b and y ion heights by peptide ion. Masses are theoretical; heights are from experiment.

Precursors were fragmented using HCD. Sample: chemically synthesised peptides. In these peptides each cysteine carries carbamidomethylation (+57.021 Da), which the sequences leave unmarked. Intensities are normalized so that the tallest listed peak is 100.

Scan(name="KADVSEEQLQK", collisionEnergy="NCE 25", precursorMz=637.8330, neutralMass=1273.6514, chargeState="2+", mzs=[147.113, 200.139, 275.171, 315.166, 380.180, 388.255, 414.235, 444.209, 500.751, 501.267, 516.314, 564.780, 630.309, 645.357, 759.352, 774.399, 861.431, 887.411, 960.500, 1000.495, 1075.527, 1128.553, 1146.564], intensities=[41, 27, 30, 41, 2, 20, 45, 10, 11, 15, 23, 7, 22, 26, 22, 20, 100, 39, 50, 54, 79, 38, 96], ion=["y1", "b2", "y2", "b3", "b7^2", "y3", "b4", "b8^2", "b9^2", "b5", "y4", "b10^2", "b6", "y5", "b7", "y6", "y7", "b8", "y8", "b9", "y9", "b10", "y10"])

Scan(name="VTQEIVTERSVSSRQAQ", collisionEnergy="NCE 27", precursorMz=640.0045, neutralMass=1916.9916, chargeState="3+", mzs=[147.076, 201.123, 329.182, 458.225, 509.773, 571.309, 572.304, 574.294, 589.305, 624.818, 665.354, 670.377, 674.352, 676.337, 730.894, 775.406, 786.921, 795.416, 850.950, 859.445, 862.438, 909.969], intensities=[4, 25, 4, 11, 6, 5, 2, 8, 2, 45, 1, 1, 73, 13, 59, 1, 6, 94, 20, 100, 2, 37], ion=["y1", "b2", "b3", "b4", "y9^2", "b5", "b10^2", "y10^2", "y5", "y11^2", "b12^2", "b6", "y12^2", "y6", "y13^2", "y7", "b14^2", "y14^2", "b15^2", "y15^2", "y8", "y16^2"])

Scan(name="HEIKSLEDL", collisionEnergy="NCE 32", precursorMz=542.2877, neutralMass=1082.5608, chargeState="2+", mzs=[132.102, 247.129, 267.109, 298.164, 354.706, 376.171, 380.193, 419.227, 476.740, 508.288, 576.288, 595.320, 704.383, 708.404, 817.467, 837.446, 946.509, 952.473], intensities=[31, 41, 96, 4, 13, 6, 48, 30, 100, 15, 3, 14, 22, 14, 30, 25, 24, 11], ion=["y1", "y2", "b2", "b5^2", "b6^2", "y3", "b3", "b7^2", "b8^2", "b4", "y5", "b5", "y6", "b6", "y7", "b7", "y8", "b8"])

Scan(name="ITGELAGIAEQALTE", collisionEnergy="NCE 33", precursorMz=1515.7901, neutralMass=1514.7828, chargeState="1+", mzs=[148.060, 215.139, 249.108, 272.160, 362.192, 401.203, 433.229, 514.287, 561.288, 585.324, 642.346, 690.330, 755.430, 826.467, 955.509, 1083.568, 1154.605], intensities=[2, 17, 8, 7, 3, 61, 2, 13, 5, 24, 100, 2, 26, 15, 8, 6, 7], ion=["y1", "b2", "y2", "b3", "y3", "b4", "y4", "b5", "y5", "b6", "b7", "y6", "b8", "b9", "b10", "b11", "b12"])

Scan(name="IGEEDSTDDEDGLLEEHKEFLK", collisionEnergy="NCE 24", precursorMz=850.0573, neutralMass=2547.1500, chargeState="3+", mzs=[147.113, 171.113, 300.155, 429.198, 530.277, 544.225, 664.403, 671.872, 729.385, 793.907, 851.420, 908.934, 959.457, 1002.973, 1059.547, 1060.487, 1125.008, 1172.631, 1189.530, 1218.040], intensities=[5, 21, 32, 26, 5, 16, 5, 11, 11, 5, 16, 32, 42, 58, 58, 84, 68, 5, 26, 100], ion=["y1", "b2", "b3", "b4", "y8^2", "b5", "y5", "y11^2", "y12^2", "y13^2", "y14^2", "y15^2", "y16^2", "y17^2", "y8", "y18^2", "y19^2", "y9", "y20^2", "y21^2"])

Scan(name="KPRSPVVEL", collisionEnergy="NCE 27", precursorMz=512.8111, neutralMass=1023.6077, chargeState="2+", mzs=[132.102, 261.145, 333.208, 360.213, 382.256, 382.742, 447.264, 469.288, 665.409, 764.478, 799.467, 893.520, 896.520], intensities=[10, 11, 12, 5, 1, 45, 100, 1, 29, 53, 2, 17, 13], ion=["y1", "y2", "b6^2", "y3", "b3", "b7^2", "b8^2", "b4", "b6", "b7", "y7", "b8", "y8"])

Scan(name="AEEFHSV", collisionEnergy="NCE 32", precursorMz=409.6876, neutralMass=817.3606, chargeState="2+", mzs=[118.086, 201.087, 205.118, 330.130, 342.177, 489.246, 618.288, 747.331], intensities=[6, 69, 12, 4, 100, 33, 42, 17], ion=["y1", "b2", "y2", "b3", "y3", "y4", "y5", "y6"])

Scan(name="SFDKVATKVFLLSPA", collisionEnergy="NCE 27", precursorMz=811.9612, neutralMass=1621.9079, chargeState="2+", mzs=[187.108, 235.108, 274.140, 350.135, 387.224, 478.230, 500.308, 577.298, 618.853, 637.398, 647.376, 648.335, 675.395, 718.911, 749.383, 767.437, 874.540, 877.478, 975.587, 976.546, 1046.625, 1123.615, 1145.693, 1236.699, 1349.783, 1436.815], intensities=[100, 5, 39, 5, 2, 5, 1, 13, 3, 2, 2, 9, 6, 13, 5, 2, 1, 2, 2, 4, 5, 3, 2, 4, 10, 15], ion=["y2", "b2", "y3", "b3", "y4", "b4", "y5", "b5", "b11^2", "y12^2", "y6", "b6", "b12^2", "b13^2", "b7", "b14^2", "y8", "b8", "y9", "b9", "y10", "b10", "y11", "b11", "b12", "b13"])

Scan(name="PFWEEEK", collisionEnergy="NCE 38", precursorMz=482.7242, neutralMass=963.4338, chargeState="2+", mzs=[147.113, 245.128, 276.155, 405.198, 431.208, 534.241, 560.250, 689.293, 720.320, 867.388], intensities=[62, 67, 67, 54, 16, 72, 16, 4, 100, 68], ion=["y1", "b2", "y2", "y3", "b3", "y4", "b4", "b5", "y5", "y6"])